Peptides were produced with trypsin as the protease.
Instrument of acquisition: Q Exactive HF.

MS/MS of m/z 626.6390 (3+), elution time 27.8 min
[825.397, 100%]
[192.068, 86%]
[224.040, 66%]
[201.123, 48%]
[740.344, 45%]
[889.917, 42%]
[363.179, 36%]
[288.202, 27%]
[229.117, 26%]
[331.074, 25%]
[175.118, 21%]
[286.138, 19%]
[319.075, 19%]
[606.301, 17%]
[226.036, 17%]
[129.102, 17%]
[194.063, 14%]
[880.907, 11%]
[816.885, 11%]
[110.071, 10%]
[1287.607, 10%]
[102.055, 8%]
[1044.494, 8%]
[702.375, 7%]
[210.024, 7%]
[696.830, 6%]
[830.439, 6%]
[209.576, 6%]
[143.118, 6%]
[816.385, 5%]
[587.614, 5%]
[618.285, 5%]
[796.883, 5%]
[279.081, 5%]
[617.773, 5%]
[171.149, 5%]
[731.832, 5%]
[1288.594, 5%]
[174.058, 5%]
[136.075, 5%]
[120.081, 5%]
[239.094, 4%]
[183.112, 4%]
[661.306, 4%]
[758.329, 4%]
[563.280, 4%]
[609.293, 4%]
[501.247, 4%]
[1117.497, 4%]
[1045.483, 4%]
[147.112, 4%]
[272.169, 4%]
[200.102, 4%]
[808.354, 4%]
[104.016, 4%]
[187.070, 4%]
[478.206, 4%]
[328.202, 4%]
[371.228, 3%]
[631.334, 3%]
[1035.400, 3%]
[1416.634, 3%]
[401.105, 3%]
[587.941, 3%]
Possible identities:
1. VEGISALRDESDKDGMR, probability 99%
Elemental formula: C75H128N24O30S | Monoisotopic mass: 1876.8949 Da | Cleavages seen: 11 of 16 | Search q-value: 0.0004 | Measured neutral mass: 1876.895 Da | Residues whose order the peaks leave open: L7-E10, S11-D12, G15-M16
Fragment matches:
102.055  immonium E
175.118  y1+
187.070  int. EG
201.123  a2+
229.117  b2+
286.138  b3+
363.179  y3+
478.206  y4+
606.301  y5+
661.306  y11++
696.830  y12++
731.832  y13-NH3++
740.344  y13++
796.883  y14++
808.354  y7+
816.385  y15-H2O++
816.885  y15-NH3++
825.397  y15++
880.907  y16-H2O++
889.917  y16++
1035.400  y9-NH3+